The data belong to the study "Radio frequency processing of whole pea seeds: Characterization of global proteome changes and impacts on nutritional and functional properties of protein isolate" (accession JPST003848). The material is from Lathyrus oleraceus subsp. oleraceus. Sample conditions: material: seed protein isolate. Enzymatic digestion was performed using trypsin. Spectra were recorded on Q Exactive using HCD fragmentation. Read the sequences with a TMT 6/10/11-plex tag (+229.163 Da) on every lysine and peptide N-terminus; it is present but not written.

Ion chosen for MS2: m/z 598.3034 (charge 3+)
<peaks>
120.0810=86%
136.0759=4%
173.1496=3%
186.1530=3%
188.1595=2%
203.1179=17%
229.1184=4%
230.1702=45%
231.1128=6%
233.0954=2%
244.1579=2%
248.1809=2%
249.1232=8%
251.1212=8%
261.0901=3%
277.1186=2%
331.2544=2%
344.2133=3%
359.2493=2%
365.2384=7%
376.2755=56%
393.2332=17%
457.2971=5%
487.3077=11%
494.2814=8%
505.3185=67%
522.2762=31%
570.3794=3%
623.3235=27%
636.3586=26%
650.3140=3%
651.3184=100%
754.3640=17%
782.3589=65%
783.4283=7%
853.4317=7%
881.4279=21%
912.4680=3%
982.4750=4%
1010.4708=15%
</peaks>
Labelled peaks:
y1 +K: 376.2755
y2 +E: 505.3185
y3 +M: 636.3586
y4 +F: 783.4283
y5 +E: 912.4680
b1 +Y: 393.2332
b2 +E: 522.2762
b3 +E: 651.3184
b4 +M: 782.3589
b5 +V: 881.4279
b6 +E: 1010.4708
y1-NH3: 359.2493
y2-H2O: 487.3077
y2-H2O^2: 244.1579
a1: 365.2384
a2: 494.2814
a3: 623.3235
a4: 754.3640
a5: 853.4317
a6: 982.4750
VE internal: 229.1184
EM-CO internal: 233.0954
EF-CO internal: 249.1232
EM internal: 261.0901
EF internal: 277.1186
Imm-F: 120.0810
Imm-Y: 136.0759
cleaved tag: 230.1702
Best hit: YEEMVEFMEK (confident)
Modified residues: only the fixed ones | Theoretical neutral mass: 1791.8829 Da | Precursor error: +3.1 ppm | Share of listed intensity explained: 92% | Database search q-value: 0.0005 | Measured neutral mass: 1791.888 Da | Residues the ladder does not order: none